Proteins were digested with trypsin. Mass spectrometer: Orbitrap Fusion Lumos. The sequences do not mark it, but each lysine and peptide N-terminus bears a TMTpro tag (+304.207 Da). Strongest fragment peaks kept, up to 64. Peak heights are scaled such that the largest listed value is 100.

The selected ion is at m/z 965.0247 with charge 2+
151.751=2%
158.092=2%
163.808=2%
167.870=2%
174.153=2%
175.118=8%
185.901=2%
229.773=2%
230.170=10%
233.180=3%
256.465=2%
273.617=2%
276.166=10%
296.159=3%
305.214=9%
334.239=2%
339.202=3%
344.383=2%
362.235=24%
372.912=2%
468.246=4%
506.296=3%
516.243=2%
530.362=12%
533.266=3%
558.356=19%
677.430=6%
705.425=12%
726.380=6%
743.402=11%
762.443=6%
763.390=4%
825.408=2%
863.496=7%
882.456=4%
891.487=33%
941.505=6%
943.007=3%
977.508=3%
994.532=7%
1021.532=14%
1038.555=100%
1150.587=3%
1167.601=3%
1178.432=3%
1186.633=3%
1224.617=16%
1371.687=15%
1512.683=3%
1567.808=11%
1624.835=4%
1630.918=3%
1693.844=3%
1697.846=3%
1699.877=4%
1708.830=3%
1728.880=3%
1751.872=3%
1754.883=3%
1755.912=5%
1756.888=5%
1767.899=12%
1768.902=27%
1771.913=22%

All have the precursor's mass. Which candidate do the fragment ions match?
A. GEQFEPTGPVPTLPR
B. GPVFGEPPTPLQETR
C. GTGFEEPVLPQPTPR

B: GPVFGEPPTPLQETR. Matched b and y ions stand at 4 for A, 16 for B and 3 for C.

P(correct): 0.99
Ions assigned:
| m/z | ion |
|---|---|
| 158.092 | y1-NH3 |
| 175.118 | y1 |
| 276.166 | y2 |
| 296.159 | int. PPT |
| 305.214 | whole tag |
| 334.239 | a1 |
| 339.202 | int. PLQ |
| 362.235 | b1 |
| 468.246 | int. PLQE |
| 506.296 | int. PPTPL |
| 516.243 | y4-NH3 |
| 530.362 | a3 |
| 533.266 | y4 |
| 558.356 | b3 |
| 677.430 | a4 |
| 705.425 | b4 |
| 726.380 | y6-NH3 |
| 743.402 | y6 |
| 762.443 | b5 |
| 863.496 | a6 |
| 891.487 | b6 |
| 941.505 | y8 |
| 1021.532 | y9-NH3 |
| 1038.555 | y9 |
| 1167.601 | y10 |
| 1186.633 | b9 |
| 1224.617 | y11 |
| 1371.687 | y12 |
| 1567.808 | y14 |